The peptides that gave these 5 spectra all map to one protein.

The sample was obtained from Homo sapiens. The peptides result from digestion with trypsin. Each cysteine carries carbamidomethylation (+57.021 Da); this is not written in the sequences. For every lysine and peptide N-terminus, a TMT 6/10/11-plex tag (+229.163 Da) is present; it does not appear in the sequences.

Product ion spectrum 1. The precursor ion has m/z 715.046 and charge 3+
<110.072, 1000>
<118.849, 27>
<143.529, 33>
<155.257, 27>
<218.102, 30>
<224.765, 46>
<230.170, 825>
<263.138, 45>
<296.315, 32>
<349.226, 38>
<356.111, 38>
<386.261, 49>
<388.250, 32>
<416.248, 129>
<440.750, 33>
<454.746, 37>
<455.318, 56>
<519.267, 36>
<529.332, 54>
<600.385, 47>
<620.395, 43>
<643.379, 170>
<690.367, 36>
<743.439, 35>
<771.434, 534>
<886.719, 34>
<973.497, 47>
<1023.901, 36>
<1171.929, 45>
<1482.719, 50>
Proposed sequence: WINAGHEEDELKPF
Posterior probability: 99%
Peak annotations:
<110.072, 1000> = imm H
<118.849, 27> = none
<143.529, 33> = none
<155.257, 27> = none
<218.102, 30> = none
<224.765, 46> = none
<230.170, 825> = whole tag
<263.138, 45> = y2
<296.315, 32> = none
<349.226, 38> = none
<356.111, 38> = none
<386.261, 49> = none
<388.250, 32> = a1
<416.248, 129> = b1
<440.750, 33> = none
<454.746, 37> = b6 2+
<455.318, 56> = KP internal
<519.267, 36> = b7 2+
<529.332, 54> = b2
<600.385, 47> = ELK internal
<620.395, 43> = y3
<643.379, 170> = b3
<690.367, 36> = none
<743.439, 35> = a5
<771.434, 534> = b5
<886.719, 34> = none
<973.497, 47> = none
<1023.901, 36> = none
<1171.929, 45> = none
<1482.719, 50> = none

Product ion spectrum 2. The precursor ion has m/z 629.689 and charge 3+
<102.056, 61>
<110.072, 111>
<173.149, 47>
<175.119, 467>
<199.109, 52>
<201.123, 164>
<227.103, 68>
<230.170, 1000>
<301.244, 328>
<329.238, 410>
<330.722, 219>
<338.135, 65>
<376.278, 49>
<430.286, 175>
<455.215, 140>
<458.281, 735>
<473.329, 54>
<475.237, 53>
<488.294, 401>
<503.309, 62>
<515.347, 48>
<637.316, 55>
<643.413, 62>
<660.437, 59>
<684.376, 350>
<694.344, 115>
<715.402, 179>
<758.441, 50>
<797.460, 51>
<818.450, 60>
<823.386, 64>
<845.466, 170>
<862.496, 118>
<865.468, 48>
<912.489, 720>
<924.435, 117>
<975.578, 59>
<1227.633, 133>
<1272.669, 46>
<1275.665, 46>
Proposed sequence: VEPELDISDQKR
Posterior probability: 99%
Peak annotations:
<102.056, 61> = imm E
<110.072, 111> = none
<173.149, 47> = none
<175.119, 467> = y1
<199.109, 52> = EP-CO internal
<201.123, 164> = IS internal
<227.103, 68> = EP internal
<230.170, 1000> = whole tag
<301.244, 328> = a1
<329.238, 410> = b1
<330.722, 219> = y3 2+
<338.135, 65> = none
<376.278, 49> = none
<430.286, 175> = a2
<455.215, 140> = PELD internal
<458.281, 735> = b2
<473.329, 54> = none
<475.237, 53> = none
<488.294, 401> = y6 2+
<503.309, 62> = none
<515.347, 48> = y2-NH3
<637.316, 55> = none
<643.413, 62> = y3-NH3
<660.437, 59> = y3
<684.376, 350> = b4
<694.344, 115> = none
<715.402, 179> = y10 2+
<758.441, 50> = y4-NH3
<797.460, 51> = b5
<818.450, 60> = none
<823.386, 64> = none
<845.466, 170> = y5-NH3
<862.496, 118> = y5
<865.468, 48> = none
<912.489, 720> = b6
<924.435, 117> = none
<975.578, 59> = y6
<1227.633, 133> = b9
<1272.669, 46> = none
<1275.665, 46> = none

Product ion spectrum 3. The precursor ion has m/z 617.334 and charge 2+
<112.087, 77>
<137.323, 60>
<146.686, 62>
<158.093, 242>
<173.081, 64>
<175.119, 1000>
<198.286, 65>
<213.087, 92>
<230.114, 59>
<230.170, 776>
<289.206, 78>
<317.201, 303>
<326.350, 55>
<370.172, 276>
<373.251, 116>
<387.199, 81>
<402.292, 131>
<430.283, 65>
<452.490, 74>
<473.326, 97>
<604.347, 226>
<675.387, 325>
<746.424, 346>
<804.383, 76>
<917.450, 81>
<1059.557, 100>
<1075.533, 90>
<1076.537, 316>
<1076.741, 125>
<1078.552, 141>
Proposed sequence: SISSAATPDR
Posterior probability: 99%
Peak annotations:
<112.087, 77> = imm R-NH3
<137.323, 60> = none
<146.686, 62> = none
<158.093, 242> = y1-NH3
<173.081, 64> = none
<175.119, 1000> = y1
<198.286, 65> = none
<213.087, 92> = PD internal
<230.114, 59> = SAA internal
<230.170, 776> = whole tag
<289.206, 78> = a1
<317.201, 303> = b1
<326.350, 55> = none
<370.172, 276> = y3-NH3
<373.251, 116> = none
<387.199, 81> = y3
<402.292, 131> = a2
<430.283, 65> = b2
<452.490, 74> = none
<473.326, 97> = none
<604.347, 226> = b4
<675.387, 325> = b5
<746.424, 346> = b6
<804.383, 76> = y8
<917.450, 81> = none
<1059.557, 100> = b9
<1075.533, 90> = none
<1076.537, 316> = none
<1076.741, 125> = none
<1078.552, 141> = none

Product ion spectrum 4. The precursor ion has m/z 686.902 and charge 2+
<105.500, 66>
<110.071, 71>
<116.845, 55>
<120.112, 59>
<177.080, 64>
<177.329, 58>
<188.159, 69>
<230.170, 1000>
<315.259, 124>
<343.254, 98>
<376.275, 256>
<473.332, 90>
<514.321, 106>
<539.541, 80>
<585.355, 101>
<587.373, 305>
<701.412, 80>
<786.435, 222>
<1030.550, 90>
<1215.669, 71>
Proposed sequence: LGNASNPNK
Posterior probability: 99%
Peak annotations:
<105.500, 66> = none
<110.071, 71> = none
<116.845, 55> = none
<120.112, 59> = none
<177.080, 64> = none
<177.329, 58> = none
<188.159, 69> = none
<230.170, 1000> = whole tag
<315.259, 124> = a1
<343.254, 98> = b1
<376.275, 256> = y1
<473.332, 90> = none
<514.321, 106> = b3
<539.541, 80> = none
<585.355, 101> = b4
<587.373, 305> = y3
<701.412, 80> = y4
<786.435, 222> = b6
<1030.550, 90> = y8
<1215.669, 71> = none

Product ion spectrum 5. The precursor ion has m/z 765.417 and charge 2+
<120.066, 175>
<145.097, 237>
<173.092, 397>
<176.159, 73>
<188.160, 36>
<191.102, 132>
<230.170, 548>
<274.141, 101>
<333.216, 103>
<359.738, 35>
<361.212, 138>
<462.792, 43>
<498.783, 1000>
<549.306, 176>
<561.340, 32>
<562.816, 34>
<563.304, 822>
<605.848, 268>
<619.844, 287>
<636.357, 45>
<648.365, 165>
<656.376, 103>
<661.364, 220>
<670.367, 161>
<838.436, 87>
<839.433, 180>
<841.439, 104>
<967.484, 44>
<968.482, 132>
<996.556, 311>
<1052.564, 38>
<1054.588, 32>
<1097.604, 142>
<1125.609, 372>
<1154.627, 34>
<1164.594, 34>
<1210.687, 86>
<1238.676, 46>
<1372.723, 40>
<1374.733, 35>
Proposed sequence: MKYDEITAT
Posterior probability: 99%
Peak annotations:
<120.066, 175> = y1
<145.097, 237> = none
<173.092, 397> = y2-H2O
<176.159, 73> = none
<188.160, 36> = none
<191.102, 132> = y2
<230.170, 548> = whole tag
<274.141, 101> = y3-H2O
<333.216, 103> = a1
<359.738, 35> = none
<361.212, 138> = b1
<462.792, 43> = none
<498.783, 1000> = b4 2+
<549.306, 176> = none
<561.340, 32> = none
<562.816, 34> = none
<563.304, 822> = b5 2+
<605.848, 268> = none
<619.844, 287> = b6 2+
<636.357, 45> = KYD internal
<648.365, 165> = none
<656.376, 103> = none
<661.364, 220> = b7-H2O 2+
<670.367, 161> = b7 2+
<838.436, 87> = none
<839.433, 180> = none
<841.439, 104> = none
<967.484, 44> = none
<968.482, 132> = none
<996.556, 311> = b4
<1052.564, 38> = none
<1054.588, 32> = none
<1097.604, 142> = a5
<1125.609, 372> = b5
<1154.627, 34> = none
<1164.594, 34> = none
<1210.687, 86> = a6
<1238.676, 46> = b6
<1372.723, 40> = none
<1374.733, 35> = none

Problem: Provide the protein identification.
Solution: MAP/microtubule affinity-regulating kinase 3 (MARK3, P27448).

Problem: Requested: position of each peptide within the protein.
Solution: WINAGHEEDELKPF (306-319), VEPELDISDQKR (320-331), MKYDEITAT (352-360), LGNASNPNK (472-480), SISSAATPDR (543-552).

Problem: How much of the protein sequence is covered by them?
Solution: A total of 54 of 753 residues (7%).